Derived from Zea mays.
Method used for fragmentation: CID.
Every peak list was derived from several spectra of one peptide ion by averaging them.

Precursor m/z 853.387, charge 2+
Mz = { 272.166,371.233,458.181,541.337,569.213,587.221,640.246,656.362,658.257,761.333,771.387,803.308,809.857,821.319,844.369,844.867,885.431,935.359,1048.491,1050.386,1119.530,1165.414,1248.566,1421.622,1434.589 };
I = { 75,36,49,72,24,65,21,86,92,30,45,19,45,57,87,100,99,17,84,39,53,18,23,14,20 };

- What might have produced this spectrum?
  SPTGDEAYNDN[Deamidated]GLVPR (prob. 99%)

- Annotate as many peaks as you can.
  y2: 272.17
y3: 371.23
b5: 458.18
y5: 541.34
b6-H2O: 569.21
b6: 587.22
b7-H2O: 640.25
y6: 656.36
b7: 658.26
y14++: 761.33
y7: 771.39
b8-H2O: 803.31
y15++: 809.86
b8: 821.32
p-H2O++: 844.37
p-NH3++: 844.87
y8: 885.43
b9: 935.36
y9: 1048.49
b10: 1050.39
y10: 1119.53
b11: 1165.41
y11: 1248.57
b14: 1434.59

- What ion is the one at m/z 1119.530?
  The peak at m/z 1119.530 is the ion y10, which here means the last 10 residues (AYNDNGLVPR), charge 1+.